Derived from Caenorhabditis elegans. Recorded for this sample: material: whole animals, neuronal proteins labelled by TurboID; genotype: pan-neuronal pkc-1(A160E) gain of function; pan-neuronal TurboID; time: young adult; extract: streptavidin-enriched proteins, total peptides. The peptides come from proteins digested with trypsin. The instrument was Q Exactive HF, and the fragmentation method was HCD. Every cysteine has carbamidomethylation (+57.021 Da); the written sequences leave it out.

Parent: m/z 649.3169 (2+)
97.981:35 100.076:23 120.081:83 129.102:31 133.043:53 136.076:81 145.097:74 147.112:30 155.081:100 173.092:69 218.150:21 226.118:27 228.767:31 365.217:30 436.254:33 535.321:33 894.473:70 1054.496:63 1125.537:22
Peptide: ATACDMLVAFAK
Probability: 99%
Also possible: none close
Chemical formula: C56H92N14O17S2 | Theoretical neutral mass: 1296.6206 Da | Intensity explained: 81% | Source protein: Importin N-terminal domain-containing protein (imb-3, Q9N5V3) | Taxon: Caenorhabditis elegans | Stretches of unproven order: A1-T2, D5-L7
Fragment assignments:
* 120.081 = F immonium
* 129.102 = y1-H2O
* 133.043 = C(cam) immonium
* 145.097 = a2
* 147.112 = y1
* 155.081 = b2-H2O
* 173.092 = b2
* 218.150 = y2
* 226.118 = b3-H2O
* 365.217 = y3
* 436.254 = y4
* 535.321 = y5
* 894.473 = y8
* 1054.496 = y9
* 1125.537 = y10